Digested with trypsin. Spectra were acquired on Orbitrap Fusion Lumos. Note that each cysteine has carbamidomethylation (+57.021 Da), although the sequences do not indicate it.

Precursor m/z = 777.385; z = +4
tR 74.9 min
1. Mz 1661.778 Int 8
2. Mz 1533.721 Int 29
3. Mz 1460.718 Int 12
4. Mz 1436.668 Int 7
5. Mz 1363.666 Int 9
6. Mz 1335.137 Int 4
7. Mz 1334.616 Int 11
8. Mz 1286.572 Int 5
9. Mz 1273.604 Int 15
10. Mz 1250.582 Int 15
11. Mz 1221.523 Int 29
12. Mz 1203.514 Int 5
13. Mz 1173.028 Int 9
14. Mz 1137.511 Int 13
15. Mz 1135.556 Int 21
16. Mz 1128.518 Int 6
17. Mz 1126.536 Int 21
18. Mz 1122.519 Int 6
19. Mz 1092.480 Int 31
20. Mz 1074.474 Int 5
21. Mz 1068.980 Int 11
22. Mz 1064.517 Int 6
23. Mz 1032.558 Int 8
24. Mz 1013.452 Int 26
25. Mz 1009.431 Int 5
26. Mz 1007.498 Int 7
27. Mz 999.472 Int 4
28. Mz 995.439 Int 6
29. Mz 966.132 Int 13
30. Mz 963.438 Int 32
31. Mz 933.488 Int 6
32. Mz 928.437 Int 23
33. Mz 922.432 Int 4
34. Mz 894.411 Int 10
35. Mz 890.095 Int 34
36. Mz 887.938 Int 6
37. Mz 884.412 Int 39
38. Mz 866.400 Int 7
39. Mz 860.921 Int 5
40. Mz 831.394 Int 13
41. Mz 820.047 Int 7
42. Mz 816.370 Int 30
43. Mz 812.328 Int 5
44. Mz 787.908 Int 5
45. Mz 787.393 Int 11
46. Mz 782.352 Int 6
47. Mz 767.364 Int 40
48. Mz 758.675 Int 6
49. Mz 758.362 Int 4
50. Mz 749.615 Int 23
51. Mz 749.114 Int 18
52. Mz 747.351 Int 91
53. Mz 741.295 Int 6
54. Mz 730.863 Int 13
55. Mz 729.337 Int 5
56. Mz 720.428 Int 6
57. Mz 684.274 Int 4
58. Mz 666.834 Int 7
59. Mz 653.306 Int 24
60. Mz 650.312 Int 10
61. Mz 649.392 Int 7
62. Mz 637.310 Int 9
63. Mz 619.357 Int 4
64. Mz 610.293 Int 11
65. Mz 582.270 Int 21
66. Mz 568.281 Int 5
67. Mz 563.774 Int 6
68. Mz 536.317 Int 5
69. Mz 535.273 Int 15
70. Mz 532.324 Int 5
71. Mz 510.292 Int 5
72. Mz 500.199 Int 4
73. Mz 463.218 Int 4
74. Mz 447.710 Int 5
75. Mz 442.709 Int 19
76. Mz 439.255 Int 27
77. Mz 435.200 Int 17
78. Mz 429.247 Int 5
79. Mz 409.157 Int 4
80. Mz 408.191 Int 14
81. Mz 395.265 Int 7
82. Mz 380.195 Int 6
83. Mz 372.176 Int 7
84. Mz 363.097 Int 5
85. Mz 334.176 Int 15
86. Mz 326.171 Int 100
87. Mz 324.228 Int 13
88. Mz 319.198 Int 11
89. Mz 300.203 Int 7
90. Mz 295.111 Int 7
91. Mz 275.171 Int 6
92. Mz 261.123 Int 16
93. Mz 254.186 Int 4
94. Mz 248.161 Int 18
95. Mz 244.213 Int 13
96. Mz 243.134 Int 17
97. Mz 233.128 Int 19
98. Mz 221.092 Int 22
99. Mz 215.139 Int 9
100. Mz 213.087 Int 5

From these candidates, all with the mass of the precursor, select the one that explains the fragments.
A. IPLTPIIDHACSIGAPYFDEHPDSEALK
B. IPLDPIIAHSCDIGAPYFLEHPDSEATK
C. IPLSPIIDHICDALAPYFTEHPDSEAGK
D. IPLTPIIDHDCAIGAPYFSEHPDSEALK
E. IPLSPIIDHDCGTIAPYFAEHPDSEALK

Candidate B, IPLDPIIAHSCDIGAPYFLEHPDSEATK. Counting the matched b and y ions gives 6 for A, 30 for B, 6 for C, 5 for D and 4 for E.

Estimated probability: 99%
What each peak is:
248.161  y2+
319.198  y3+
535.273  y5+
747.351  y7+
884.412  y8+
442.709  y8++
1013.452  y9+
1126.536  y10+
563.774  y10++
1273.604  y11+
637.310  y11++
1436.668  y12+
1533.721  y13+
767.364  y13++
1661.778  y15+
831.394  y15++
887.938  y16++
1068.980  y19++
1137.511  y20++
758.675  y20+++
1173.028  y21++
782.352  y21+++
820.047  y22+++
890.095  y24+++
928.437  y25+++
966.132  y26+++
749.114  y27++++
324.228  b3+
439.255  b4+
649.392  b6+
666.834  b12++
729.337  y7-H2O+
866.400  y8-H2O+
995.439  y9-H2O+
758.362  y13-H2O++
213.087  DP internal
215.139  LE-CO internal
233.128  PY-CO internal
243.134  LE internal
261.123  PY internal
326.171  PLD internal
363.097  SCD internal
380.195  LEH internal
395.265  PIIA internal
408.191  PYF internal
500.199  PDSEA internal
532.324  PIIAH internal
619.357  PIIAHS internal
Apparently also in the isolation window: GYLEEFYAFCQK, charge 2, m/z 777.85; its peaks: b2+ 221.092, y2+ 275.171, b3+ 334.176, y3+ 435.200, b4+ 463.218, y4+ 582.270, y5+ 653.306, y6+ 816.370, y7+ 963.438, y8+ 1092.480, y9+ 1221.523, y10+ 1334.616